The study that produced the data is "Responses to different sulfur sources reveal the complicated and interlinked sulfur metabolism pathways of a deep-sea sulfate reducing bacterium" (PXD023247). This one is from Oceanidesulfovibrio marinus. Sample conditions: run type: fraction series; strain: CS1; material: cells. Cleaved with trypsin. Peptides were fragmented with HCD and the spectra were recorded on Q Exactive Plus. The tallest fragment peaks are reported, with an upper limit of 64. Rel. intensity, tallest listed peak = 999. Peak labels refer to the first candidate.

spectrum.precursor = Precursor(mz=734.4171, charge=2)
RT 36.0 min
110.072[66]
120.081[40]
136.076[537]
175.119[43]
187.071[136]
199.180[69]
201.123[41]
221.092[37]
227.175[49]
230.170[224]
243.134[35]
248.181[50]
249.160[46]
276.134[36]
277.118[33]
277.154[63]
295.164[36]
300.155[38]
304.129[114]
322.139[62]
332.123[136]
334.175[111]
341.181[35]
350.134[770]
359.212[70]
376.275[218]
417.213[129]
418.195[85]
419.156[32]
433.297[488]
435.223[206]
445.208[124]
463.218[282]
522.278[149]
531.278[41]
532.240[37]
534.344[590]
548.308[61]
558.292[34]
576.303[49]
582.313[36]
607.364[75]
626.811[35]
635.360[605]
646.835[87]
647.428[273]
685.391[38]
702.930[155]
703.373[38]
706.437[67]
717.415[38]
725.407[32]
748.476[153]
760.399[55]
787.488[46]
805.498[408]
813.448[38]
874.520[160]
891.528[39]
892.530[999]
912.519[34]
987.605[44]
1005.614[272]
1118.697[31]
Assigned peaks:
y1 376.28
y2 433.30
y3 534.34
y4 647.43
y5 748.48
y6 805.50
y7 892.53
y8 1005.61
y9 1118.70
b2 187.07
b3 350.13
b4 463.22
b5 576.30
y6-H2O 787.49
y7-H2O 874.52
y8-H2O 987.61
b3-H2O 332.12
b4-H2O 445.21
b5-H2O 558.29
a3 322.14
a4 435.22
a5 548.31
precursor-H2O 2+ 725.41
int LI-CO 199.18
int IS 201.12
int GY 221.09
int LI 227.18
int YL-CO 249.16
int YL 277.15
int GYL 334.18
imm(Y) 136.08
tag ion 230.17
Match: EGYLISGTLTGK[TMT6plex]
Confidence: 0.99
Molecular formula: C63[13C]4H111N14[15N]O21; Monoisotopic mass: 1466.8183 Da; Bonds covered: 10 of 11; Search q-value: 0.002; Taxon: Oceanidesulfovibrio marinus; Stretches of unproven order: E1-G2